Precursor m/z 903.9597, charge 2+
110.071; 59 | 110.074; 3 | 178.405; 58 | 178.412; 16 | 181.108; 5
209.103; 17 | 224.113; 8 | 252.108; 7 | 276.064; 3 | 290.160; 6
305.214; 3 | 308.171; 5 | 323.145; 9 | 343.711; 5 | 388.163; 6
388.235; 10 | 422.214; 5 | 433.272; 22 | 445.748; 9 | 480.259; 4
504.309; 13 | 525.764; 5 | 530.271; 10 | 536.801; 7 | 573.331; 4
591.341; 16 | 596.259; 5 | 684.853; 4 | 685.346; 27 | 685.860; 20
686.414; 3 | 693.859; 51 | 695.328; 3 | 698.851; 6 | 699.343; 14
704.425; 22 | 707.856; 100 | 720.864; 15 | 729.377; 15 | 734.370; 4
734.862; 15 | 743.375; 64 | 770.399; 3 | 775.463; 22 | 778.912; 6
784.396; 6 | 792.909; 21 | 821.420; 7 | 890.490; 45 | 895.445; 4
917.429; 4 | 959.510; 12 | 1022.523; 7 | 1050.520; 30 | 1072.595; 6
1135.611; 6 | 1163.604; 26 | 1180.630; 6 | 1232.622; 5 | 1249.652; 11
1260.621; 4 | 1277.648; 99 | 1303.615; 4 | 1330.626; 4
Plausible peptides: {"(+304.21)-QASLADC(+57.02)LNHAVGF": "99%"}
Modifications: a TMTpro tag on the N-terminus and carbamidomethylation on C7; Calculated mass: 1805.9055 Da; Explained intensity: 70%; Protein match: Exportin-T (XPOT, O43592); Position in protein: 644-657; Protein's organism: Homo sapiens; Precursor neutral mass: 1805.905 Da; Peptide ends: one end was not made by the enzyme; Stretches of unproven order: none
What each peak is:
707.856	b10(2+)
1277.648	b9
743.375	b11(2+)
110.071	H immonium
890.490	b6
1050.520	b7
1163.604	b8
775.463	b5
704.425	b4
433.272	b1
792.909	b12(2+)
209.103	internal HA
591.341	b3
734.862	b11-NH3(2+)
699.343	b10-NH3(2+)
504.309	b2
1249.652	a9
530.271	y5
323.145	internal NHA
224.113	internal NH-CO
252.108	internal NH
821.420	b13(2+)
1022.523	a7
1135.611	a8
388.163	internal C(+57.02)LN
784.396	b12-NH3(2+)
698.851	b10-H2O(2+)
308.171	internal HAV
181.108	internal HA-CO
422.214	internal NHAV
734.370	b11-H2O(2+)
917.429	y8
895.445	parent-NH3(2+)
1260.621	b9-NH3
573.331	b3-H2O
1303.615	y12
276.064	internal DC(+57.02)
686.414	b4-H2O
305.214	whole tag

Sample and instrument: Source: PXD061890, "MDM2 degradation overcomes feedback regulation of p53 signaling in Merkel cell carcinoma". The sample was obtained from Homo sapiens. Protease used: trypsin. The instrument was Orbitrap Fusion Lumos, and the fragmentation method was HCD.